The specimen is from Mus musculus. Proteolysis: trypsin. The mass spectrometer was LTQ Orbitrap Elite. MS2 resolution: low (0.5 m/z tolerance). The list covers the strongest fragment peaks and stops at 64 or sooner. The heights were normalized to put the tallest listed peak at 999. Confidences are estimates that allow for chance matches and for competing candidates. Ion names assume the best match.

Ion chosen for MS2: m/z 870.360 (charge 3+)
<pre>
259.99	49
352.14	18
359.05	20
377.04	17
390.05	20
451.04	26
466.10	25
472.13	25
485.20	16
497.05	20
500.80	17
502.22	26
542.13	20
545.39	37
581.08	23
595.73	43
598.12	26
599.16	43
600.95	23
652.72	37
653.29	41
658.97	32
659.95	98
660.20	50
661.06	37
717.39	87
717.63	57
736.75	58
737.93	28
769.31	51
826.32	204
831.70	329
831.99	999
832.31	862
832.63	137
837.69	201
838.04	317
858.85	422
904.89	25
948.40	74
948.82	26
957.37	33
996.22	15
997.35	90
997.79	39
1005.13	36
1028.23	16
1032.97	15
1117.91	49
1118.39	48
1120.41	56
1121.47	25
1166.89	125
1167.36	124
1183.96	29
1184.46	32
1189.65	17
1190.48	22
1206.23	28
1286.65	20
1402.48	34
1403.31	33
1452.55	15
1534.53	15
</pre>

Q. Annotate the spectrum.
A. 259.99 [y2]; 502.22 [y4]; 717.39 [y6]; 831.99 [y7]; 1190.48 [y10]; 595.73 [y10++]; 736.75 [y12++]; 997.35 [y16++]; 1183.96 [y20++]; 652.72 [b11++]; 769.31 [y13-H3PO4++]; 904.89 [y15-H3PO4++]; 948.40 [y16-H3PO4++]; 599.16 [b6-NH3]; 957.37 [b9-NH3]; 1120.41 [b10-NH3]; 1206.23 [b11-H3PO4]; 1167.36 [b20-NH3++]; 838.04 [precursor-H3PO4+++]; 1121.47 [b10-NH3 isotope]

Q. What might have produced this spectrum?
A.
1. QNGSNDSDRYS[Phospho]DNDEDSKIELK | 90%
2. QNGSNDS[Phospho]DRYSDNDEDSKIELK | 5%

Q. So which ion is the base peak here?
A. Peak at m/z 831.99, assigned y7: the last 7 residues (DSKIELK), charge 1+.